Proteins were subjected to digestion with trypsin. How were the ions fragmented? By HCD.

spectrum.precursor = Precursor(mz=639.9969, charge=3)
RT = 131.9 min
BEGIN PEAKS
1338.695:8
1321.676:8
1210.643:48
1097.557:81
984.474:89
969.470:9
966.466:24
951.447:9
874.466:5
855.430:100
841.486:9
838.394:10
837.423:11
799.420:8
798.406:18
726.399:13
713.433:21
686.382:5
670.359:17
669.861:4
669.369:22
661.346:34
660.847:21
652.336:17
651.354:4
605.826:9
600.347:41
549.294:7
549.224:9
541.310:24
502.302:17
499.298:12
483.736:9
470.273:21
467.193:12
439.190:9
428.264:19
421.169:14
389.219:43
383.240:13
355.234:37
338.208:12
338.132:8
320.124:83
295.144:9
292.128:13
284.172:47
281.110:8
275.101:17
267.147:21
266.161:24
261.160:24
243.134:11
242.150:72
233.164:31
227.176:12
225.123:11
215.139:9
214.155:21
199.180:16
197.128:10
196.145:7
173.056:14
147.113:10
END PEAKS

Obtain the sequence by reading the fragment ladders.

Neutral mass 1916.969 Da (precursor m/z 639.9969, 3+).

y series, C-terminal residue first, counted from water plus a proton (19.018):
y1 147.113: +128.095 = K
y2 284.172: +137.059 = H
y3 383.240: +99.068 = V
y4 470.273: +87.033 = S
y5 541.310: +71.037 = A
y6 669.369: +128.059 = Q
y7 798.406: +129.037 = E
y8 855.430: +57.024 = G
y9 984.474: +129.044 = E
y10 1097.557: +113.083 = L/I
y11 1210.643: +113.086 = L/I
y12 1338.695: +128.052 = Q
From the final y ion to the full peptide (MH+): 579.28 = a stretch of undetermined residues

The b ladder begins at 1.007 (a proton) and is read from the N-terminus:
b2 173.056: +172.049 = a gap that may be D + G (this step gives no order)
b3 320.124: +147.068 = F
b4 467.193: +147.069 = F

b 467.193 plus y 1338.695 differs from the neutral mass plus two protons by 113.10 = L/I

The steps fix <172.049>FFLQLLEGEQASVHK, where a mass stands for residues that they leave open. L = Leu or Ile.

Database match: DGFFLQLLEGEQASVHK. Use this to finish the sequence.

- DG: calculated 172.048, observed 172.049
The peptide's calculated mass is 1916.963 Da.

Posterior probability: 0.99
Annotated peaks:
147.11	y(1)
284.17	y(2)
383.24	y(3)
470.27	y(4)
541.31	y(5)
669.37	y(6)
798.41	y(7)
855.43	y(8)
984.47	y(9)
1097.56	y(10)
1210.64	y(11)
605.83	y(11)^2
1338.70	y(12)
669.86	y(12)^2
726.40	y(13)^2
173.06	b(2)
320.12	b(3)
467.19	b(4)
266.16	y(2)-H2O
267.15	y(2)-NH3
651.35	y(6)-H2O
652.34	y(6)-NH3
837.42	y(8)-H2O
966.47	y(9)-H2O
483.74	y(9)-H2O^2
1321.68	y(12)-NH3
660.85	y(12)-H2O^2
661.35	y(12)-NH3^2
292.13	a(3)
199.18	LL-CO internal
214.16	LQ-CO internal
215.14	LE-CO internal
225.12	LE-H2O internal
227.18	LL internal
233.16	FL-CO internal
242.15	LQ internal
243.13	LE internal
261.16	FL internal
295.14	FF internal
355.23	LQL internal
389.22	FLQ internal
502.30	FLQL internal